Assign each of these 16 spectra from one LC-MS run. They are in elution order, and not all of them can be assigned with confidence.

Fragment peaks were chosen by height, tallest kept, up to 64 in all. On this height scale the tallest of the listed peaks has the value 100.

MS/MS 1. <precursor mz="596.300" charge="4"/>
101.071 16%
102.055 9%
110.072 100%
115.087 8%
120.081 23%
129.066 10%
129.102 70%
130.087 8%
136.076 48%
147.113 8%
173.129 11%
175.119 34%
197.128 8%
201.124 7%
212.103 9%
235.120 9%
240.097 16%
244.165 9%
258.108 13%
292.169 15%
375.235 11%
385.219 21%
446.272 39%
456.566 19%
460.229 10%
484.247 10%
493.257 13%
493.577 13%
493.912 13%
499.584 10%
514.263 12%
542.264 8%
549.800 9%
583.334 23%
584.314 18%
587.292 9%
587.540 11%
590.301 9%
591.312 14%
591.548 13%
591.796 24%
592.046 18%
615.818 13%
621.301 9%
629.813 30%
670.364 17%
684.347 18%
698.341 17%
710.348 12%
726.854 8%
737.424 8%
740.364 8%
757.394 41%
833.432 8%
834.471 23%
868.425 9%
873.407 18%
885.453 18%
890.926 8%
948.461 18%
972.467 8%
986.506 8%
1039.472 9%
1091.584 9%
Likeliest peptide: RLDEVSRELC(+57.02)HTQSSHASLR picked at isotope +1 (confidence 90%)
Theoretical neutral mass: 2380.1666 Da
Explained peaks: 175.119 = y1, 375.235 = y3, 446.272 = y4, 583.334 = y5, 292.169 = y5(2+), 670.364 = y6, 757.394 = y7, 885.453 = y8, 986.506 = y9, 385.219 = b3, 514.263 = b4, 493.257 = b8(2+), 549.800 = b9(2+), 629.813 = b10(2+), 698.341 = b11(2+), 499.584 = b12(3+), 542.264 = b13(3+), 740.364 = y7-17, 868.425 = y8-17, 484.247 = b8-18(2+), 621.301 = b10-17(2+), 890.926 = b15-18(2+), 591.548 = parent-18(4+), 591.796 = parent-17(4+), 173.129 = internal SL-28, 201.124 = internal SL, 101.071 = immonium Q, 102.055 = immonium E, 110.072 = immonium H, 592.046 = parent-17(4+) iso1

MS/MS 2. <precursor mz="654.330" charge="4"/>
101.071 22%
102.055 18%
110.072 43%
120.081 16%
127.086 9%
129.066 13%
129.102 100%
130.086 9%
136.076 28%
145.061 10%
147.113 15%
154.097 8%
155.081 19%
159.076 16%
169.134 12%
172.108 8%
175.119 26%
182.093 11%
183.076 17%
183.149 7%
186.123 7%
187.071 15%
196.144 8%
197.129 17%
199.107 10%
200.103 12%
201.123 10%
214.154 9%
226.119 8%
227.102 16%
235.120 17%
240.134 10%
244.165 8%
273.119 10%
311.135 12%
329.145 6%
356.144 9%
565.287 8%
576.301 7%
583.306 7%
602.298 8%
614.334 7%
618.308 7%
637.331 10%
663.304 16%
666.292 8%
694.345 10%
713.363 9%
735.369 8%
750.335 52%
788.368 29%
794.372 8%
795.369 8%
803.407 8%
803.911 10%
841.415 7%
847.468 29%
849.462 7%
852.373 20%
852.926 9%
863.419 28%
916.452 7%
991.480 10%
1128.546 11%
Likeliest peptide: QAEPEEKVPHLIDHQISSGENTR (confidence 90%)
Theoretical neutral mass: 2613.2783 Da
Explained peaks: 175.119 = y1, 663.304 = y6, 750.335 = y7, 863.419 = y8, 991.480 = y9, 1128.546 = y10, 735.369 = y13(2+), 200.103 = b2, 329.145 = b3, 182.093 = b2-18, 183.076 = b2-17, 311.135 = b3-18, 794.372 = b7-18, 803.407 = b14-18(2+), 101.071 = a1, 172.108 = a2, 356.144 = internal EPE, 583.306 = internal PEEKV, 102.055 = immonium E, 110.072 = immonium H, 803.911 = b14-18(2+) iso1

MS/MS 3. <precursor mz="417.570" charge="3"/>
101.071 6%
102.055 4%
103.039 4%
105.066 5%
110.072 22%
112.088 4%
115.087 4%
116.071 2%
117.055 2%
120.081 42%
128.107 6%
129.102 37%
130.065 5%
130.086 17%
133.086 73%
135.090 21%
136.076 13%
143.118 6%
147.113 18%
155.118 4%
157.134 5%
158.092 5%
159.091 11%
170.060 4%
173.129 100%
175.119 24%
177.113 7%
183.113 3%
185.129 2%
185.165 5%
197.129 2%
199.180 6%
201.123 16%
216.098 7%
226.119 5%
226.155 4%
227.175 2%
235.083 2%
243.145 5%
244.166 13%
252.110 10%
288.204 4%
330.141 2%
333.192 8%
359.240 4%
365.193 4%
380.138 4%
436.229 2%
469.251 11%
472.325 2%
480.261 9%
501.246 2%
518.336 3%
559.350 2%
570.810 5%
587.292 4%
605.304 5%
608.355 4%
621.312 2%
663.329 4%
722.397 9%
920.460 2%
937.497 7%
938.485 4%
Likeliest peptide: SLLSQNKFWK (confidence 99%)
Theoretical neutral mass: 1249.6819 Da
Explained peaks: 147.113 = y1, 333.192 = y2, 480.261 = y3, 608.355 = y4, 722.397 = y5, 937.497 = y7, 469.251 = y7(2+), 201.123 = b2, 129.102 = y1-18, 130.086 = y1-17, 920.460 = y7-17, 183.113 = b2-18, 173.129 = a2, 199.180 = internal LL-28, 216.098 = internal SQ, 227.175 = internal LL, 243.145 = internal NK, 330.141 = internal SQN, 101.071 = immonium Q, 120.081 = immonium F, 159.091 = immonium W

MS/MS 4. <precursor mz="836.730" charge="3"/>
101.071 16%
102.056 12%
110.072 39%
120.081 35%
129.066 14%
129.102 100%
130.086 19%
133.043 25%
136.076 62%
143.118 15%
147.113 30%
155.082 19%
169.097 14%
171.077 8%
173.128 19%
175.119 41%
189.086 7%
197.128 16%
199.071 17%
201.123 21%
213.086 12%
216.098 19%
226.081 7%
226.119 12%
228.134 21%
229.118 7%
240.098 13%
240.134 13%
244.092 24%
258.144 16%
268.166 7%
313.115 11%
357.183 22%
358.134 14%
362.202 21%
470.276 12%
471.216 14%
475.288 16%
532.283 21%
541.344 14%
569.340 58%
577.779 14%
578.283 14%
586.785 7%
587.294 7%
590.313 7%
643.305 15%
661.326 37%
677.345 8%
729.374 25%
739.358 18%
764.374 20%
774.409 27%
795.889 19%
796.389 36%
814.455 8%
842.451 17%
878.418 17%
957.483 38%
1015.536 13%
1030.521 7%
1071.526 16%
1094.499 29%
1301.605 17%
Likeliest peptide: RAELVC(+57.02)LN(+0.98)NTEISENSSDLSQK (confidence 90%)
Theoretical neutral mass: 2507.1810 Da
Explained peaks: 147.113 = y1, 362.202 = y3, 475.288 = y4, 590.313 = y5, 677.345 = y6, 764.374 = y7, 878.418 = y8, 1094.499 = y10, 357.183 = b3, 470.276 = b4, 569.340 = b5, 729.374 = b6, 842.451 = b7, 957.483 = b8, 1071.526 = b9, 586.785 = b10(2+), 1301.605 = b11, 129.102 = y1-18, 130.086 = y1-17, 258.144 = y2-17, 577.779 = b10-18(2+), 578.283 = b10-17(2+), 541.344 = a5, 814.455 = a7, 101.071 = immonium Q, 102.056 = immonium E, 133.043 = immonium C(cam)

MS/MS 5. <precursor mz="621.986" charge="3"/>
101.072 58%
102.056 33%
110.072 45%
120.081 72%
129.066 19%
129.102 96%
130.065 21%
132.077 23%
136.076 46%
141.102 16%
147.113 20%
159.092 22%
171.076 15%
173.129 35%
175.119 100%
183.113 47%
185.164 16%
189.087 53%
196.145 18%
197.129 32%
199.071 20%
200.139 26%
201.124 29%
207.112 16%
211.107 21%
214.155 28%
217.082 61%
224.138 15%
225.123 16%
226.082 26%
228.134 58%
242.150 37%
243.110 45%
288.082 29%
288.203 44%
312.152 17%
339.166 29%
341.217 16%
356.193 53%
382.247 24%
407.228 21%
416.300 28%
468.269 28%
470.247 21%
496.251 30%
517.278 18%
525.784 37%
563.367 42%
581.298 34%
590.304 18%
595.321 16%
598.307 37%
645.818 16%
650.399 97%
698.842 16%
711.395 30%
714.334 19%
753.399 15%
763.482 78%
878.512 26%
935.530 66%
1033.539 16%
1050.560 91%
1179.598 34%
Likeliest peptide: INQLSEEN(+0.98)GDLSFKLR (confidence 99%)
Theoretical neutral mass: 1862.9374 Da
Explained peaks: 175.119 = y1, 288.203 = y2, 416.300 = y3, 563.367 = y4, 650.399 = y5, 763.482 = y6, 382.247 = y6(2+), 878.512 = y7, 935.530 = y8, 468.269 = y8(2+), 1050.560 = y9, 525.784 = y9(2+), 1179.598 = y10, 590.304 = y10(2+), 228.134 = b2, 356.193 = b3, 1033.539 = y9-17, 581.298 = y10-18(2+), 645.818 = y11-18(2+), 211.107 = b2-17, 339.166 = b3-17, 200.139 = a2, 173.129 = internal LS-28, 183.113 = internal LS-18, 189.087 = internal SE-28, 199.071 = internal SE-18, 201.124 = internal LS, 214.155 = internal QL-28, 217.082 = internal SE, 242.150 = internal QL, 243.110 = internal NQ, 288.082 = internal N(+0.98)GD, 101.072 = immonium Q, 102.056 = immonium E, 120.081 = immonium F

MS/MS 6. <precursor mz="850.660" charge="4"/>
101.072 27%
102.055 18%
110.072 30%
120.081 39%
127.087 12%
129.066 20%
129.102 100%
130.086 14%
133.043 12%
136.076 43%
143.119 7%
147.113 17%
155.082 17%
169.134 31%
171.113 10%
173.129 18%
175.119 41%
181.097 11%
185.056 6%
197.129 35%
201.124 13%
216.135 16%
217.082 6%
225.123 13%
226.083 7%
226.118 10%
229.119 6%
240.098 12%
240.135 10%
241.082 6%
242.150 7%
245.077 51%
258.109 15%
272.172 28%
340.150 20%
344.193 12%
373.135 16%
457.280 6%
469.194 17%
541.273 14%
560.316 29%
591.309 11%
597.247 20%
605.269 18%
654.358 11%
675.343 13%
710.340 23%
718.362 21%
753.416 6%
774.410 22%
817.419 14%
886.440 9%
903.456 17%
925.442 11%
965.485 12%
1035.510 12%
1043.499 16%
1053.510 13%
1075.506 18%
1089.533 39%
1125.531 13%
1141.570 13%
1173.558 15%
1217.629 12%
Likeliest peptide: QLDEQLSKQPVGNQEMENLKWEVDQKER picked at isotope +1 (confidence 20%); alternatively QLDEQLSKQPVGN(+0.98)QEMENLKWEVDQKER (confidence 20%); alternatively QLDEQLSKQPVGNQEMEN(+0.98)LKWEVDQKER (confidence 15%); alternatively QLDEQLSKQ(+0.98)PVGNQEMENLKWEVDQKER (confidence 10%)
Explained peaks (top candidate): 175.119 = y1, 560.316 = y4, 675.343 = y5, 774.410 = y6, 903.456 = y7, 1089.533 = y8, 1217.629 = y9, 242.150 = b2, 225.123 = b2-17, 340.150 = b3-17, 469.194 = b4-17, 597.247 = b5-17, 710.340 = b6-17, 101.072 = a1, 344.193 = internal SKQ, 373.135 = internal DEQ, 457.280 = internal QLSK, 102.055 = immonium E

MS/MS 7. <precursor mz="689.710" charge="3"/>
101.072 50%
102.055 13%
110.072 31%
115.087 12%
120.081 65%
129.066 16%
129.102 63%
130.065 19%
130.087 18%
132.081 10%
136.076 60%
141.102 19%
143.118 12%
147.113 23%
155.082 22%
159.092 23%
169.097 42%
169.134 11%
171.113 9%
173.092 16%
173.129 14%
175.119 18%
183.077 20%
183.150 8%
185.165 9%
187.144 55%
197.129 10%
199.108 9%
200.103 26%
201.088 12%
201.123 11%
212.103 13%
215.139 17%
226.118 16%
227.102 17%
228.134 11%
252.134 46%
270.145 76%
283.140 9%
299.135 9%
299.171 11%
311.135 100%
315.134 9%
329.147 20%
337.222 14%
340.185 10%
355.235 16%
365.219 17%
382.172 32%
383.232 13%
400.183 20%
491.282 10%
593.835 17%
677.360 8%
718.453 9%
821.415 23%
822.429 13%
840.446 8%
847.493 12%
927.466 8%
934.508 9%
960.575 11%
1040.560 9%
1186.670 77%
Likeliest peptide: EAQAVPATLPELEATKASLK (confidence 90%)
Theoretical neutral mass: 2066.1259 Da
Explained peaks: 147.113 = y1, 718.453 = y7, 847.493 = y8, 960.575 = y9, 1186.670 = y11, 593.835 = y11(2+), 201.088 = b2, 329.147 = b3, 400.183 = b4, 129.102 = y1-18, 130.087 = y1-17, 201.123 = y4-17(2+), 183.077 = b2-18, 311.135 = b3-18, 382.172 = b4-18, 102.055 = a1, 173.092 = a2, 252.134 = internal PAT-18, 270.145 = internal PAT, 299.171 = internal QAV, 340.185 = internal LPE, 383.232 = internal PATL, 101.072 = immonium Q

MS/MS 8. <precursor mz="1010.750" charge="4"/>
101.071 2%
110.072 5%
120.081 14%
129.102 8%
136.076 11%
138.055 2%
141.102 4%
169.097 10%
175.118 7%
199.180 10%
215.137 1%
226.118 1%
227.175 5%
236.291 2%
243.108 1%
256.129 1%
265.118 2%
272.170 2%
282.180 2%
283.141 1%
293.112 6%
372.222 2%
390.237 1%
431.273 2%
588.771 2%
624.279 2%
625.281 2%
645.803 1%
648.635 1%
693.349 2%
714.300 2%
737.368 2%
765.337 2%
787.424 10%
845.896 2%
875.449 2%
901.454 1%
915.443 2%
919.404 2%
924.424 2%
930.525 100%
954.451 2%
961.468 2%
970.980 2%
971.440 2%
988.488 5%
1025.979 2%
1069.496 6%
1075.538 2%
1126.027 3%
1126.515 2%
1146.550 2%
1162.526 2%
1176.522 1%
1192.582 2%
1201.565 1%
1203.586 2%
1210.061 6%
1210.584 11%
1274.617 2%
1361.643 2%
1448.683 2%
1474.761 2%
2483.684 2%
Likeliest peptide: LLYEIQNRDEQAFPALSSSSVNQSASQSSNPC(+57.02)VQRK picked at isotope +1 (confidence 90%)
Theoretical neutral mass: 4037.9501 Da
Explained peaks: 431.273 = y3, 787.424 = y6, 901.454 = y7, 988.488 = y8, 1075.538 = y9, 1203.586 = y10, 645.803 = y11(2+), 1361.643 = y12, 1448.683 = y13, 845.896 = y15(2+), 1025.979 = y19(2+), 1069.496 = y20(2+), 1126.027 = y21(2+), 227.175 = b2, 390.237 = b3, 1274.617 = b10, 737.368 = b12(2+), 129.102 = y1-18, 1201.565 = y23-17(2+), 372.222 = b3-18, 693.349 = b11-17(2+), 199.180 = a2, 282.180 = internal PAL, 101.071 = immonium Q, 120.081 = immonium F, 136.076 = immonium Y

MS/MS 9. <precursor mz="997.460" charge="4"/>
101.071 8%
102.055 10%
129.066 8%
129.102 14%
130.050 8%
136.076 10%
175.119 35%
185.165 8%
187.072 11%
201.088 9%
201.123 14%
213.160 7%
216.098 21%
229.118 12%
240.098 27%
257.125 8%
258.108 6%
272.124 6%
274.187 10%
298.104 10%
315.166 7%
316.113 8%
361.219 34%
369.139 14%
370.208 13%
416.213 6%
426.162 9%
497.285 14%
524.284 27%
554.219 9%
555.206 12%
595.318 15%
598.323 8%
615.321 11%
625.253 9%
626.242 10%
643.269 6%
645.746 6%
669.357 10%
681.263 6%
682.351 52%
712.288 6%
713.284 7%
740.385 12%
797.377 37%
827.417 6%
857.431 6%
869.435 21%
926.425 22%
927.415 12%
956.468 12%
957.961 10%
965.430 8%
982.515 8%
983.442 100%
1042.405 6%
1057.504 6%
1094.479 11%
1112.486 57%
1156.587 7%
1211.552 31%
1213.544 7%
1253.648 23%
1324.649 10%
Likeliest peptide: QQEGEASSQDM(+15.99)TAQVTSPSGKVEAAEIVEGEDSAYSVR (confidence 90%)
Theoretical neutral mass: 3985.7971 Da
Explained peaks: 175.119 = y1, 274.187 = y2, 361.219 = y3, 524.284 = y4, 595.318 = y5, 682.351 = y6, 797.377 = y7, 926.425 = y8, 983.442 = y9, 1112.486 = y10, 1211.552 = y11, 1324.649 = y12, 827.417 = y24(3+), 1057.504 = y30(3+), 257.125 = b2, 643.269 = b6, 965.430 = y9-18, 1094.479 = y10-18, 240.098 = b2-17, 369.139 = b3-17, 426.162 = b4-17, 554.219 = b5-18, 555.206 = b5-17, 625.253 = b6-18, 626.242 = b6-17, 712.288 = b7-18, 713.284 = b7-17, 1042.405 = b10-18, 101.071 = a1, 185.165 = internal IV-28, 187.072 = internal EG, 201.088 = internal EA, 201.123 = internal VT, 213.160 = internal IV, 216.098 = internal SQ, 229.118 = internal VE, 258.108 = internal QE, 272.124 = internal SPS, 298.104 = internal EGE-18, 316.113 = internal EGE, 370.208 = internal PSGK, 416.213 = internal QVTS, 598.323 = internal PSGKVE, 102.055 = immonium E, 136.076 = immonium Y

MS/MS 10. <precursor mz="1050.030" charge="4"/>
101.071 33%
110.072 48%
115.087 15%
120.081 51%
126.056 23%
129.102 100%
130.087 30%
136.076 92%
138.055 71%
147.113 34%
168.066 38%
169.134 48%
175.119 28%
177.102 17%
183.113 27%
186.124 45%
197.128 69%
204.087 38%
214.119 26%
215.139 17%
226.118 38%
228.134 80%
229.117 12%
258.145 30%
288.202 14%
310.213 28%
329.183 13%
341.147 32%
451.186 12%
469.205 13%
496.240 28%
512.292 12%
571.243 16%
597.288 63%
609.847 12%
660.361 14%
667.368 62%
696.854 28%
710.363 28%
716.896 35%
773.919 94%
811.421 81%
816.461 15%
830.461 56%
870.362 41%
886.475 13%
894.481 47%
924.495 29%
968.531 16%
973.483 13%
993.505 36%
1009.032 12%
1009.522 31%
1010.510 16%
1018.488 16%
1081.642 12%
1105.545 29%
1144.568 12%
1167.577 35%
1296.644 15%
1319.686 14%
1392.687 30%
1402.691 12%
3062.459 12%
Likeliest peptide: GAVITQIRLEHDVNIQFPDKDDGNQPQDQITITGYEK picked at isotope +1 (confidence 90%)
Theoretical neutral mass: 4195.0822 Da
Explained peaks: 147.113 = y1, 496.240 = y4, 597.288 = y5, 710.363 = y6, 811.421 = y7, 924.495 = y8, 1167.577 = y10, 1392.687 = y12, 696.854 = y12(2+), 228.134 = b3, 1081.642 = b10, 609.847 = b11(2+), 667.368 = b12(2+), 716.896 = b13(2+), 773.919 = b14(2+), 830.461 = b15(2+), 894.481 = b16(2+), 1402.691 = b25(2+), 1010.510 = b27(3+), 129.102 = y1-18, 130.087 = y1-17, 258.145 = y2-18, 101.071 = a2, 186.124 = internal VN-28, 197.128 = internal IT-18, 214.119 = internal VN, 215.139 = internal IT, 226.118 = internal QP, 341.147 = internal PQD, 469.205 = internal QPQD, 110.072 = immonium H, 120.081 = immonium F, 136.076 = immonium Y

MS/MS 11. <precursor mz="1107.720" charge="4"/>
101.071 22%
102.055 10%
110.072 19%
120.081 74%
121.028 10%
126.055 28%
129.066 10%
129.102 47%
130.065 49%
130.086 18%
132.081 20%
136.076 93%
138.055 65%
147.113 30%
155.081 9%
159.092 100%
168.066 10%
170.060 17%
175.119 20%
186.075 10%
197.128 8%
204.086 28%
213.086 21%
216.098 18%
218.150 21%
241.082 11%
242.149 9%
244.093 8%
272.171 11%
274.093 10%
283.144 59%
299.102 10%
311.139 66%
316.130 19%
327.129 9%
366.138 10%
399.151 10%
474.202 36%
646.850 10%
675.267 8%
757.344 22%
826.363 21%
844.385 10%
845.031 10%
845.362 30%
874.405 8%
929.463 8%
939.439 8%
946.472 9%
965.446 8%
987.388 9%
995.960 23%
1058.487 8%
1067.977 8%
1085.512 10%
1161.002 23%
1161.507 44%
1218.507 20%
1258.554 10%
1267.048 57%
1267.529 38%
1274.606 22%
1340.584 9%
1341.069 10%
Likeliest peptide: YFYVNEQSGESQWEFPDGEEEEEESQAQENRDETLAK picked at isotope +1 (confidence 25%); alternatively YFYVNEQSGESQ(+0.98)WEFPDGEEEEEESQAQENRDETLAK (confidence 25%); alternatively YFYVN(+0.98)EQSGESQWEFPDGEEEEEESQAQENRDETLAK (confidence 20%); alternatively YFYVNEQ(+0.98)SGESQWEFPDGEEEEEESQAQENRDETLAK (confidence 15%)
Explained peaks (top candidate): 147.113 = y1, 218.150 = y2, 874.405 = y15(2+), 1067.977 = y18(2+), 1161.002 = y20(2+), 1218.507 = y21(2+), 1267.048 = y22(2+), 845.031 = y22(3+), 1340.584 = y23(2+), 311.139 = b2, 474.202 = b3, 129.102 = y1-18, 130.086 = y1-17, 929.463 = y8-17, 283.144 = a2, 213.086 = internal PD, 216.098 = internal QS, 244.093 = internal NE, 316.130 = internal WE, 399.151 = internal PDGE, 101.071 = immonium Q, 102.055 = immonium E, 120.081 = immonium F, 136.076 = immonium Y, 159.092 = immonium W, 845.362 = y22(3+) iso1, 1161.507 = y20(2+) iso1

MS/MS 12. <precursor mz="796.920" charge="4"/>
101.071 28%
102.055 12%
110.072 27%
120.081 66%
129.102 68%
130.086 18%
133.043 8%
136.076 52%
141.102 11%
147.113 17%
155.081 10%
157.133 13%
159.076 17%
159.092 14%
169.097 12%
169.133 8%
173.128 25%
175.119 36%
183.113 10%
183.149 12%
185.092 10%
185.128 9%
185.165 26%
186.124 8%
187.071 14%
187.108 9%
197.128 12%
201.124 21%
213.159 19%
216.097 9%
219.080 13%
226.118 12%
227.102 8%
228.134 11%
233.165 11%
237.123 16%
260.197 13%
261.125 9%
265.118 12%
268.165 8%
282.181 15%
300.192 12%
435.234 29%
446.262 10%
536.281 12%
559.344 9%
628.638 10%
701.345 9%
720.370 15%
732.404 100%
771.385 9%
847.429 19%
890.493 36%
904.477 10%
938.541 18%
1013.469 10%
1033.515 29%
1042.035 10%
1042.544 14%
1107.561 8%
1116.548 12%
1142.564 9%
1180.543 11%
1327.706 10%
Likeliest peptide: Q(+0.98)GFKQQALTVSTDPEHRFELALQLGELK (confidence 30%); alternatively QGFKQQ(+0.98)ALTVSTDPEHRFELALQLGELK (confidence 25%); alternatively QGFKQ(+0.98)QALTVSTDPEHRFELALQLGELK (confidence 25%); alternatively QGFKQQALTVSTDPEHRFELALQLGELK picked at isotope +1 (confidence 5%)
Explained peaks (top candidate): 147.113 = y1, 260.197 = y2, 446.262 = y4, 559.344 = y5, 890.493 = y15(2+), 1042.035 = y18(2+), 187.071 = b2, 129.102 = y1-18, 130.086 = y1-17, 1033.515 = y18-17(2+), 771.385 = b7-18, 102.055 = a1, 159.076 = a2, 101.071 = immonium Q, 110.072 = immonium H, 120.081 = immonium F, 1042.544 = y18(2+) iso1

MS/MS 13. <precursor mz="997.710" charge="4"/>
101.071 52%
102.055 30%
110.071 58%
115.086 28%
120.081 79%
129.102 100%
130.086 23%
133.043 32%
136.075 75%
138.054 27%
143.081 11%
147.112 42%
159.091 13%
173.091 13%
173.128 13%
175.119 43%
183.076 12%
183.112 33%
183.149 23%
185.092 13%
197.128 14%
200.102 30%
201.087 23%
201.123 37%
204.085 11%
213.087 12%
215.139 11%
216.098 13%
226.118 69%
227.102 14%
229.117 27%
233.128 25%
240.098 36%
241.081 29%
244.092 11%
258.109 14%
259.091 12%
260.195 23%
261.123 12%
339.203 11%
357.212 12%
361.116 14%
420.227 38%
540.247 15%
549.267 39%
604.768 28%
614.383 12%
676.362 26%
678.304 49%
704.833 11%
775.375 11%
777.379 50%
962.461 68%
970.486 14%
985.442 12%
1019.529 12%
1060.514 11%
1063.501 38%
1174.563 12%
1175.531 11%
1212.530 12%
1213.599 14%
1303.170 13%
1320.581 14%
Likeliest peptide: LDPQLQLHC(+57.02)SDEISSLC(+57.02)AEEAAAQEQTGQVEEC(+57.02)LK picked at isotope +1 (confidence 90%)
Theoretical neutral mass: 3985.7980 Da
Explained peaks: 147.112 = y1, 260.195 = y2, 420.227 = y3, 549.267 = y4, 678.304 = y5, 777.379 = y6, 962.461 = y8, 1063.501 = y9, 229.117 = b2, 775.375 = b13(2+), 129.102 = y1-18, 130.086 = y1-17, 1174.563 = b10-18, 1175.531 = b10-17, 201.123 = a2, 339.203 = internal PQL, 361.116 = internal C(+57.02)AE, 101.071 = immonium Q, 102.055 = immonium E, 110.071 = immonium H, 133.043 = immonium C(cam)

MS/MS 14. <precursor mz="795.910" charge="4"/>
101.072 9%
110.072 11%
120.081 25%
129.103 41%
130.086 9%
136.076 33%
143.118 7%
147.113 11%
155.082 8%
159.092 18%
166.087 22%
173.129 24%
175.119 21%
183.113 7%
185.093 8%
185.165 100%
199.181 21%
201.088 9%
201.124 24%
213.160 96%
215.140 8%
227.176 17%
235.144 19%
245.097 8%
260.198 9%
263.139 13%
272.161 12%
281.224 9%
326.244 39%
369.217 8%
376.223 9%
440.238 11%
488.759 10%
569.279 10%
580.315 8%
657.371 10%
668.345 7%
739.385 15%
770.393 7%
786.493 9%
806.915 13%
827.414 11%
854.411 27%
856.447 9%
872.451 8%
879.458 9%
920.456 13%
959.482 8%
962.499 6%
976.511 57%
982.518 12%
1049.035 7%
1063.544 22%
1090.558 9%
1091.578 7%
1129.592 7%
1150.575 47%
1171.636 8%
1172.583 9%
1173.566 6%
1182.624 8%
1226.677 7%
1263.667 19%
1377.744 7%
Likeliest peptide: VISEREKEISGLWNELDSLKDAVEHQR (confidence 99%)
Theoretical neutral mass: 3179.6211 Da
Explained peaks: 175.119 = y1, 440.238 = y3, 569.279 = y4, 668.345 = y5, 739.385 = y6, 854.411 = y7, 982.518 = y8, 1182.624 = y10, 770.393 = y13(2+), 827.414 = y14(2+), 920.456 = y15(2+), 213.160 = b2, 1171.636 = b10, 185.165 = a2, 101.072 = immonium Q, 110.072 = immonium H, 159.092 = immonium W

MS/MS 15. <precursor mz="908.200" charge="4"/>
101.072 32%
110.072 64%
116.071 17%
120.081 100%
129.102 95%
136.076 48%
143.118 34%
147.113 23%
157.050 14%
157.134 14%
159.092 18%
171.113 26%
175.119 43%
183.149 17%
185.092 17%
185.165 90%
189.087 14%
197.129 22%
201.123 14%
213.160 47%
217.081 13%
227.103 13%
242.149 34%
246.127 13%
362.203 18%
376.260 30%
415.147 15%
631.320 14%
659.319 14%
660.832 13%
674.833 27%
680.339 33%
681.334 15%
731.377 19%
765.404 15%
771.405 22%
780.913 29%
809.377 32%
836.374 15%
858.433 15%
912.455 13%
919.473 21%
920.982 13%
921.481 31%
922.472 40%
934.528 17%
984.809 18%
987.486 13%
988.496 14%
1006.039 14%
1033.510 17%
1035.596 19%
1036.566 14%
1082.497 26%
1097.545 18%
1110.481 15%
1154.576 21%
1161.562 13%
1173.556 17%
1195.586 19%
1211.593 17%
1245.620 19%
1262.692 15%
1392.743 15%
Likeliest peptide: STSVFHPELVNHIVFENN(+0.98)QQLLC(+57.02)LEGNFSQK (confidence 45%); alternatively STSVFHPELVNHIVFEN(+0.98)NQQLLC(+57.02)LEGNFSQK (confidence 40%); alternatively STSVFHPELVNHIVFENNQQ(+0.98)LLC(+57.02)LEGNFSQK (confidence 5%); alternatively STSVFHPELVNHIVFENNQ(+0.98)QLLC(+57.02)LEGNFSQK (confidence 5%)
The site of the modification is ambiguous.
Explained peaks (top candidate): 147.113 = y1, 362.203 = y3, 680.339 = y6, 809.377 = y7, 922.472 = y8, 1082.497 = y9, 1195.586 = y10, 189.087 = b2, 659.319 = b6, 1097.545 = b10, 1211.593 = b11, 674.833 = b12(2+), 731.377 = b13(2+), 780.913 = b14(2+), 1033.510 = b18(2+), 1161.562 = b20(2+), 129.102 = y1-18, 631.320 = a6, 101.072 = immonium Q, 110.072 = immonium H, 120.081 = immonium F

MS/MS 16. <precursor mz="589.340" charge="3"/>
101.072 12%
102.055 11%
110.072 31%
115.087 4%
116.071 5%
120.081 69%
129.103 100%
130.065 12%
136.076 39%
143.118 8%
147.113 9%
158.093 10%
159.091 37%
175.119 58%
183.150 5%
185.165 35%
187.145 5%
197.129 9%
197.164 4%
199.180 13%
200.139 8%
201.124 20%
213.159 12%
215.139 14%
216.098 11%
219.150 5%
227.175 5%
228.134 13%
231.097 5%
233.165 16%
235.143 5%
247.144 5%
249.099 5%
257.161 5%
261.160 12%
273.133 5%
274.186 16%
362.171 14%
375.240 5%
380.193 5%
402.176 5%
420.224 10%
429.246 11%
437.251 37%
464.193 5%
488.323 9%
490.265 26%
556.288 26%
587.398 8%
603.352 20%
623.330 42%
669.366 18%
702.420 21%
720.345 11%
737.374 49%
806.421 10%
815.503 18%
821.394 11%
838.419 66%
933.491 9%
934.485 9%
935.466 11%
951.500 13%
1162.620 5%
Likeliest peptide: LVKFVDILTNWYVR (confidence 99%)
Theoretical neutral mass: 1764.9927 Da
Explained peaks: 175.119 = y1, 274.186 = y2, 437.251 = y3, 623.330 = y4, 737.374 = y5, 838.419 = y6, 951.500 = y7, 213.159 = b2, 488.323 = b4, 587.398 = b5, 702.420 = b6, 815.503 = b7, 158.093 = y1-17, 257.161 = y2-17, 420.224 = y3-17, 720.345 = y5-17, 821.394 = y6-17, 933.491 = y7-18, 934.485 = y7-17, 185.165 = a2, 187.145 = internal LT-28, 197.129 = internal LT-18, 199.180 = internal IL-28, 215.139 = internal LT, 216.098 = internal TN, 219.150 = internal FV-28, 227.175 = internal IL, 247.144 = internal FV, 362.171 = internal FVD, 375.240 = internal VKF, 402.176 = internal TNW, 464.193 = internal NWY, 490.265 = internal KFVD, 120.081 = immonium F, 136.076 = immonium Y, 159.091 = immonium W

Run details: The analysed material came from Homo sapiens. Sample conditions: material: fibroblast cells; treatment: interleukin 1-beta; extract: nuclear protein fraction; method: data-dependent LC-MS/MS, Q Exactive, label-free. The enzyme used for digestion was trypsin. The method of fragmentation was HCD.